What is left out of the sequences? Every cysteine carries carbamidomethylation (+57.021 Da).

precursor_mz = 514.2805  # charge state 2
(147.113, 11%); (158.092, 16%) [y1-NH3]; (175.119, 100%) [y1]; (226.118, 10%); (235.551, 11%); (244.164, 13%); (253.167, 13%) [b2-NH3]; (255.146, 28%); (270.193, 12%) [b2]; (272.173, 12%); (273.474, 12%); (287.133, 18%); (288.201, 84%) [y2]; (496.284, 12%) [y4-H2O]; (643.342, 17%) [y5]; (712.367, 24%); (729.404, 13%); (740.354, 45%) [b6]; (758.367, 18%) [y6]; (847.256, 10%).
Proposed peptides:
#1 LRDEPELR: 99%
PTMs: none | Theoretical neutral mass: 1026.5458 Da | Precursor mass error: +0.6 ppm | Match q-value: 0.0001 | Protein: NADH-quinone oxidoreductase subunit C (nuoC, P9WJH3) | Position in protein: 108-115 | Organism: Mycobacterium tuberculosis

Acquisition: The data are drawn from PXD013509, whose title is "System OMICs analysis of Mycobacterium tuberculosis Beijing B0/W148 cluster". In terms of species, the sample is from Mycobacterium tuberculosis. Cells grown statically in Middlebrook 7H9 with OADC, bead-beating lysis, SDS/DTT, 1D SDS-PAGE, in-gel trypsin digestion (fractionated or total load), C18 cleanup; nano-LC C18 with Q Exactive HF, data-dependent top-25 HCD. Recorded for this sample: material: cells; medium: Middlebrook 7H9 with OADC; extract: whole-cell lysate, in-gel trypsin digest. Proteins were proteolysed with trypsin.